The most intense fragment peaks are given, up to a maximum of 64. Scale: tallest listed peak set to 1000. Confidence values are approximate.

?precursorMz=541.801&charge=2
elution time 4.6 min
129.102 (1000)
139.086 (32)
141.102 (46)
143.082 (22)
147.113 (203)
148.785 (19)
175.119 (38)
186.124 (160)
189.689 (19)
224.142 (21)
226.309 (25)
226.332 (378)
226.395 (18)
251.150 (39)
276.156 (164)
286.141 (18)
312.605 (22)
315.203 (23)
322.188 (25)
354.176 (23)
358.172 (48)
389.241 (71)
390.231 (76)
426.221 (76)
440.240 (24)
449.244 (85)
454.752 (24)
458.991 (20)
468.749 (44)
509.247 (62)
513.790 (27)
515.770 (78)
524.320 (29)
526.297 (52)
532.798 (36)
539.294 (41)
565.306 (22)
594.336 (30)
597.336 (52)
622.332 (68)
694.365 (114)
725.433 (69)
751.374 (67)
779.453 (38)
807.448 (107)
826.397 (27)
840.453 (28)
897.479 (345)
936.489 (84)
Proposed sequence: GKGDKAHIEK - 99%
Calculated mass: 1081.5880 Da | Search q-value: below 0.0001 | Neutral mass: 1081.587 Da | Residues whose order the peaks leave open: G1-K2
Annotation:
129.102 (1000) (y1-H2O)
139.086 (32) (?)
141.102 (46) (?)
143.082 (22) (?)
147.113 (203) (y1)
148.785 (19) (?)
175.119 (38) (?)
186.124 (160) (b2)
189.689 (19) (?)
224.142 (21) (?)
226.309 (25) (?)
226.332 (378) (?)
226.395 (18) (?)
251.150 (39) (int HI)
276.156 (164) (y2)
286.141 (18) (?)
312.605 (22) (?)
315.203 (23) (?)
322.188 (25) (int AHI)
354.176 (23) (?)
358.172 (48) (b4)
389.241 (71) (y3)
390.231 (76) (?)
426.221 (76) (?)
440.240 (24) (y8-H2O++)
449.244 (85) (y8++)
454.752 (24) (?)
458.991 (20) (?)
468.749 (44) (b9++)
509.247 (62) (?)
513.790 (27) (?)
515.770 (78) (?)
524.320 (29) (?)
526.297 (52) (y4)
532.798 (36) (p-H2O++)
539.294 (41) (b6-H2O)
565.306 (22) (?)
594.336 (30) (?)
597.336 (52) (y5)
622.332 (68) (?)
694.365 (114) (b7)
725.433 (69) (y6)
751.374 (67) (?)
779.453 (38) (a8)
807.448 (107) (b8)
826.397 (27) (?)
840.453 (28) (y7)
897.479 (345) (y8)
936.489 (84) (b9)

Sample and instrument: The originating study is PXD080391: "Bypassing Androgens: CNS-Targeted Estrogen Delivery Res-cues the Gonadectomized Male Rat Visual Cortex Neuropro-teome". Origin (species): Rattus norvegicus. Sample details: strain: Brown Norway; material: visual cortex. Protein digestion was performed with trypsin. Recorded on Orbitrap Exploris 480.